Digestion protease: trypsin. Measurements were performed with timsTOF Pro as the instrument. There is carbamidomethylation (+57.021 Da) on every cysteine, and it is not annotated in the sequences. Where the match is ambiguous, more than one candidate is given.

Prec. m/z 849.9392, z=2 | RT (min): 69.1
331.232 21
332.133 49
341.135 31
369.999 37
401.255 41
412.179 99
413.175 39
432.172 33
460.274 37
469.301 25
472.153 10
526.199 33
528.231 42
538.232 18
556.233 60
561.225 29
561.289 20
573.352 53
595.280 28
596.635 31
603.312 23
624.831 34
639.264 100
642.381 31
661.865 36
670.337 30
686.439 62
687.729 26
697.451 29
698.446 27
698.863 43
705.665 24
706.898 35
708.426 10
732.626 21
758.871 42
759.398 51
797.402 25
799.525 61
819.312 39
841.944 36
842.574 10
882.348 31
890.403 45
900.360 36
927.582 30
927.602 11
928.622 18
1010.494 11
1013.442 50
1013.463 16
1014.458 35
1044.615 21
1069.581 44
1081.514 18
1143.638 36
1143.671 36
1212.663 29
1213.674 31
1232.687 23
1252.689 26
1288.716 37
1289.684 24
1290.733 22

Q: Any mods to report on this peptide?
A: Yes, this peptide carries cyclisation to pyroglutamate on the N-terminus.

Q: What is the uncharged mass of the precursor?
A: A neutral mass of 1697.864 Da follows from (m/z − 1.00728) × 2.

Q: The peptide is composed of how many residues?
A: It contains 17 residues.

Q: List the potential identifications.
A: (-17.03)-QTGAAGSTDQILLEIAK
Certainty: 99%

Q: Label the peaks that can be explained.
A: 331.232 [y3], 412.179 [b5], 432.172 [internal STDQ], 460.274 [y4], 469.301 [internal ILLE], 556.233 [b7], 573.352 [y5], 639.264 [b8-18], 686.439 [y6], 799.525 [y7], 882.348 [b10-18], 900.360 [b10], 927.582 [y8], 1013.463 [b11], 1143.671 [y10], 1212.663 [y11-18], 1213.674 [y11-17]

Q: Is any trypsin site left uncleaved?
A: None present.

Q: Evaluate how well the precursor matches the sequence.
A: The calculated m/z comes out at 849.9491, for an error of -11.6 ppm.

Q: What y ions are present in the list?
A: y3, y4, y5, y6, y7, y8 and y10.